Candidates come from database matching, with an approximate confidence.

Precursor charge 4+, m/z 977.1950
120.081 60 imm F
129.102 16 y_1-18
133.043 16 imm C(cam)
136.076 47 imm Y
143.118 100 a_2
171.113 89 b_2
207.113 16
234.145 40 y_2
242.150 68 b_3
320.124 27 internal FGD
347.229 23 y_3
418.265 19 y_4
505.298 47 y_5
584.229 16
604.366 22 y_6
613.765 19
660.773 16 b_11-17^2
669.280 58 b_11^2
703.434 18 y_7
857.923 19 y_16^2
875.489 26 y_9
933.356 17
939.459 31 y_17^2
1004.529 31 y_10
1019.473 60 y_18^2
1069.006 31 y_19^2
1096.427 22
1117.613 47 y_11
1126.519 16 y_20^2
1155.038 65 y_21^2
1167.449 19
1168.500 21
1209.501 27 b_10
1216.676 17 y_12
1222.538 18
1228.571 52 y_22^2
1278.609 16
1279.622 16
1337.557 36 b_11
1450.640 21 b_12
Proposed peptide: GLAYC[Carbamidomethyl]ETHYNQLFGDVC[Carbamidomethyl]YNC[Carbamidomethyl]SHVIEGDVVSALSK (prob. 0.99)
Modifications: carbamidomethylation on C5, carbamidomethylation on C17 and carbamidomethylation on C20
Elemental formula: C169H253N45O56S3
Calculated monoisotopic mass: 3904.7495 Da
Precursor mass error: +0.4 ppm
Share of listed intensity explained: 86%
Bond coverage: 21 of 33
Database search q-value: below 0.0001
Protein: LIM and senescent cell antigen-like-containing domain protein 2 (Lims2, Q91XD2)
Protein positions: 241-274
Stretches of unproven order: G1-L2, Y4-N10, N19-H22, G26-D27, S33-K34

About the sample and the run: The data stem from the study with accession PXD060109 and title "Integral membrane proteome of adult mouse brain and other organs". The sample under study is from Mus musculus. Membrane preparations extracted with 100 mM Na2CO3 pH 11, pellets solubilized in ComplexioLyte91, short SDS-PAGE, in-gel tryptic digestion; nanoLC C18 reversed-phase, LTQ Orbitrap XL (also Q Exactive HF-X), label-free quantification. Cleaved with trypsin.